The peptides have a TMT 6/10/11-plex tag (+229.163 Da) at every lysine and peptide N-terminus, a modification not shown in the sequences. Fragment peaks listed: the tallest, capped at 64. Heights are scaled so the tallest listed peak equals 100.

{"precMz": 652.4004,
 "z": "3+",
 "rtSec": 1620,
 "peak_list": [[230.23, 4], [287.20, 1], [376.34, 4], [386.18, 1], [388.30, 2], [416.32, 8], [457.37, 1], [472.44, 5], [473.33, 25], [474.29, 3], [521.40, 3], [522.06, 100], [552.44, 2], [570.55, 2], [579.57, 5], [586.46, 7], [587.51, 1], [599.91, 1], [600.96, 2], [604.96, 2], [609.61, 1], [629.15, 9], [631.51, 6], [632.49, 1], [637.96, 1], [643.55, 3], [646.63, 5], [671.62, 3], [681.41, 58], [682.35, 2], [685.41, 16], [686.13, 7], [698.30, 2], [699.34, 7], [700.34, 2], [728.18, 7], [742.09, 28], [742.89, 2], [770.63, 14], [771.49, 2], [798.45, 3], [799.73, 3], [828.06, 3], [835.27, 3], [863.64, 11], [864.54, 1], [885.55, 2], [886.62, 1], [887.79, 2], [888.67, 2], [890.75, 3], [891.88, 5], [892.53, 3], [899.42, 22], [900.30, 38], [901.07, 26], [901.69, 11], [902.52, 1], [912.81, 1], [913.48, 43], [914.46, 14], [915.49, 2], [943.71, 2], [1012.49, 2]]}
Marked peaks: y1 376.34, y3 586.46, y4 943.71, y4^2+ 472.44, y5^2+ 522.06, y6^2+ 579.57, y7^2+ 629.15, y10^2+ 770.63, y11^2+ 835.27, b2 416.32, b5 699.34, b6 798.45, b7 913.48, b8 1012.49, b9^2+ 685.41, b5-H2O 681.41, y2 or b3 473.33, b10^2+ or y9^2+ 742.09, y3 M+1 587.51, b5-H2O M+1 682.35, b5 M+1 700.34, b7 M+1 914.46
Interpretation: GEGPEVDVKLPK, probability 99%
Mods: only the fixed ones
Precursor mass error: +4.4 ppm
Backbone bonds with an ion: 8 of 11
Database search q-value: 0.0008
Organism: Homo sapiens

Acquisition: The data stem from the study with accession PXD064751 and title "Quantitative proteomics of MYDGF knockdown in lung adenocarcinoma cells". Species: Homo sapiens. The protease used was trypsin. The fragmentation method was CID, and the measurements were made on Orbitrap Fusion Lumos. Fragment masses are of low resolution, good to about 0.5 m/z.